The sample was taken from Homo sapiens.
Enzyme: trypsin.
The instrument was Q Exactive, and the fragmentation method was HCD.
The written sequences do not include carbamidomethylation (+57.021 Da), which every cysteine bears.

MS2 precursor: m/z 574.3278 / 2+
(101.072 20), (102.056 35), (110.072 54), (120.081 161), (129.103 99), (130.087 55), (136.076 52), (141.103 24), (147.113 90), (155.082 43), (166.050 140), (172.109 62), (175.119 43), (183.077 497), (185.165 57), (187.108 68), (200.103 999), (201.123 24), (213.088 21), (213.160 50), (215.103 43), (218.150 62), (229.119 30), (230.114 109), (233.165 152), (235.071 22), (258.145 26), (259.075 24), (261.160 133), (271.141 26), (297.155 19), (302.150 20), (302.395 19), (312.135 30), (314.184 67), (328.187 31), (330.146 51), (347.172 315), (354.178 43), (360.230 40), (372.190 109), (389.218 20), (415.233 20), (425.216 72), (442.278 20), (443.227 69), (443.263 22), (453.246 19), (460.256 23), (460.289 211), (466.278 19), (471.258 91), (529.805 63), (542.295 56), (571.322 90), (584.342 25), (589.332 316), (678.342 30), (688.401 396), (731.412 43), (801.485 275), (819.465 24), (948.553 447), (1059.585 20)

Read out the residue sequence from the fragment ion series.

Precursor m/z 574.3278, charge 2+, neutral mass 1146.641 Da.

y series, reading in from the C-terminus, initial value water plus a proton (19.018):
y1 147.113: +128.095 = K
y2 218.150: +71.037 = A
y 460.289: +242.139 = a gap (could be E + L/I, or K + N, in either order)
y 589.332: +129.043 = E
y 688.401: +99.069 = V
y 801.485: +113.084 = L/I
y 948.553: +147.068 = F
Delta mass, final y ion to intact peptide (MH+): 199.10 = a gap (could be A + Q, in either order)

The b series is read from the N-terminus and starts from a proton (1.007):
b2 200.103: +199.096 = a gap (could be A + Q, in either order)
b3 347.172: +147.069 = F
b4 460.256: +113.084 = L/I

What the steps support is {199.096}FLVE{242.139}AK; they leave the rest open. L = Leu or Ile.

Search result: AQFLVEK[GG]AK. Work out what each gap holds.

AQ weighs 199.096, for the gap of 199.096.
K[GG] weighs 242.138, for the gap of 242.139.
Whole peptide: calculated 1146.640 Da, measured 1146.641.

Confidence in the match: 0.99
Matched peaks: 101.07 -> imm Q, 102.06 -> imm E, 120.08 -> imm F, 129.10 -> y1-H2O, 130.09 -> y1-NH3, 147.11 -> y1, 172.11 -> a2, 183.08 -> b2-NH3, 185.17 -> LV-CO internal, 200.10 -> b2, 201.12 -> y2-NH3, 213.16 -> LV internal, 218.15 -> y2, 229.12 -> VE internal, 233.17 -> FL-CO internal, 261.16 -> FL internal, 314.18 -> K[GG]A internal, 330.15 -> b3-NH3, 347.17 -> b3, 354.18 -> EK[GG]-H2O internal, 360.23 -> FLV internal, 372.19 -> EK[GG] internal, 389.22 -> QFL internal, 442.28 -> y3-H2O, 443.23 -> b4-NH3, 443.26 -> y3-NH3, 453.25 -> VEK[GG]-H2O internal, 460.26 -> b4, 460.29 -> y3, 471.26 -> VEK[GG] internal, 529.81 -> y8-H2O²⁺, 542.30 -> b5-NH3, 571.32 -> y4-H2O, 584.34 -> LVEK[GG] internal, 589.33 -> y4, 688.40 -> y5, 801.49 -> y6, 948.55 -> y7, 1059.59 -> y8-NH3